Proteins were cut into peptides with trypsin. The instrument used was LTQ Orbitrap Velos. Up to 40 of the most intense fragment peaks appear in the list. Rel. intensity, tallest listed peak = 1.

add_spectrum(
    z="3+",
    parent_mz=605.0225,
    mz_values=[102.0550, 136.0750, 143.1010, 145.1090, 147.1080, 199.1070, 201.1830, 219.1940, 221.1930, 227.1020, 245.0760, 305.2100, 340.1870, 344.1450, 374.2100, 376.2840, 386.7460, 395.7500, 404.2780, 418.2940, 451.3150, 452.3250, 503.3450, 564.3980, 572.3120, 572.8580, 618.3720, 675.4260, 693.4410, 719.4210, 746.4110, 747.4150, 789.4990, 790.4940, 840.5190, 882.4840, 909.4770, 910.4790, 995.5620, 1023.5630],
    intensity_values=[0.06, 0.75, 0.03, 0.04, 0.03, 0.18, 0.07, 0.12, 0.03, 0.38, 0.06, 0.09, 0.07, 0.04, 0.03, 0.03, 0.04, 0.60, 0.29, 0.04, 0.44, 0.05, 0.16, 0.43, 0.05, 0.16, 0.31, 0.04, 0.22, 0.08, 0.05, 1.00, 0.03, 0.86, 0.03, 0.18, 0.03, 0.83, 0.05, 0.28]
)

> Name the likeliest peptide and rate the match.
(+304.21)-VVDEYLPEIK(+304.21) (high)

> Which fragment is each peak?
102.0550  E immonium
136.0750  Y immonium
199.1070  int PE-CO
227.1020  int PE
245.0760  int DE
305.2100  intact tag
340.1870  int LPE
344.1450  int VDE
376.2840  a1
386.7460  y4-H2O++
395.7500  y4++
404.2780  b1
451.3150  y1
503.3450  b2
564.3980  y2
618.3720  b3
675.4260  y3-H2O
693.4410  y3
719.4210  a4
747.4150  b4
790.4940  y4
882.4840  a5
910.4790  b5
995.5620  a6
1023.5630  b6

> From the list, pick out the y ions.
y1, y2, y3 and y4.

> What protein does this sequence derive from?
Uncharacterized protein (PHATRDRAFT_47103, B7G2G3), residues 71 to 80.